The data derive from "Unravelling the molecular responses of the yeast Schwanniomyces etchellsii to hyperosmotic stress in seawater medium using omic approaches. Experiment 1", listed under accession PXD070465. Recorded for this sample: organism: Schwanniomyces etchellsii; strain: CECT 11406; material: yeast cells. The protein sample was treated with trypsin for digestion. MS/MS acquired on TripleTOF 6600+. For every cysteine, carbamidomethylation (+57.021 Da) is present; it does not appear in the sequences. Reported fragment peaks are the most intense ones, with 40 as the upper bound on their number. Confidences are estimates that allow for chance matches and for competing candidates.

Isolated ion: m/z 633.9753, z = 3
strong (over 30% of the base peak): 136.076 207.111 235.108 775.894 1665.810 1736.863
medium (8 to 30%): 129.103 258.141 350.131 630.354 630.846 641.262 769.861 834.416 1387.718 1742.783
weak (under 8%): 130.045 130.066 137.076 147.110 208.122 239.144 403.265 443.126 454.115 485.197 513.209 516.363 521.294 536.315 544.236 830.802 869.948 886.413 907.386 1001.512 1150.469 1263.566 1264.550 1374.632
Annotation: y_1+ = 147.110 | y_3+ = 403.265 | y_11+ = 1387.718 | y_12++ = 775.894 | y_13+ = 1665.810 | y_14+ = 1736.863 | b_2+ = 235.108 | b_3+ = 350.131 | b_5+ = 641.262 | y_1-H2O+ = 129.103 | y_2-NH3+ = 258.141 | y_8-H2O++ = 521.294 | a_2+ = 207.111 | EREE internal = 544.236 | immonium Y = 136.076
Candidate: YADYQAEREEELKQK (confident)
Modified residues: none | Bond coverage: 7 of 14 | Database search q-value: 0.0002 | Stretches of unproven order: A6-L12, K13-Q14